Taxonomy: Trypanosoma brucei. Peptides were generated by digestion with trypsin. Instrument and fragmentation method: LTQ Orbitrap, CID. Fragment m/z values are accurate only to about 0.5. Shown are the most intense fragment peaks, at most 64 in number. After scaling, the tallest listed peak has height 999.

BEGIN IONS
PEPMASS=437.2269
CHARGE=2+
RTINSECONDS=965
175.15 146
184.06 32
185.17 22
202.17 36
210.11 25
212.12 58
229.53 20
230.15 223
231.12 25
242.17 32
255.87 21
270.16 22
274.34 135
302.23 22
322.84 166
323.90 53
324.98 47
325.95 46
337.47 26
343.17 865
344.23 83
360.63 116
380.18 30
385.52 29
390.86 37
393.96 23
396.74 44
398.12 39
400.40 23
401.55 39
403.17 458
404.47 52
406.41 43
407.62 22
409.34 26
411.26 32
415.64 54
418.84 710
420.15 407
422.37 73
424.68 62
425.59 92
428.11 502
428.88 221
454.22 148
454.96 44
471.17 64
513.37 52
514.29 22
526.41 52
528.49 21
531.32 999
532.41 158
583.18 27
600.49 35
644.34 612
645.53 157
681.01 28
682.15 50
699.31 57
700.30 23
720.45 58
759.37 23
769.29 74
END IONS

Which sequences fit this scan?
NDIQEVR
How sure: firm, 99%
Runners-up: none

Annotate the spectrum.
175.15  y1
202.17  a2
212.12  b2-H2O
230.15  b2
274.34  y2
322.84  y5(2+)
343.17  b3
403.17  y3
428.11  precursor-H2O(2+)
454.22  b4-NH3
471.17  b4
513.37  y4-H2O
531.32  y4
532.41  y4 iso1
644.34  y5
645.53  y5 iso1
699.31  b6
700.30  b6 iso1
759.37  y6

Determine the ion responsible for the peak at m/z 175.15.
At m/z 175.15 the ion is y1, which denotes the last residue (R), charge 1+.

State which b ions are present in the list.
b2, b3, b4 and b6.

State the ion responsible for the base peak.
That's y4 at m/z 531.32, in other words the last 4 residues (QEVR), charge 1+.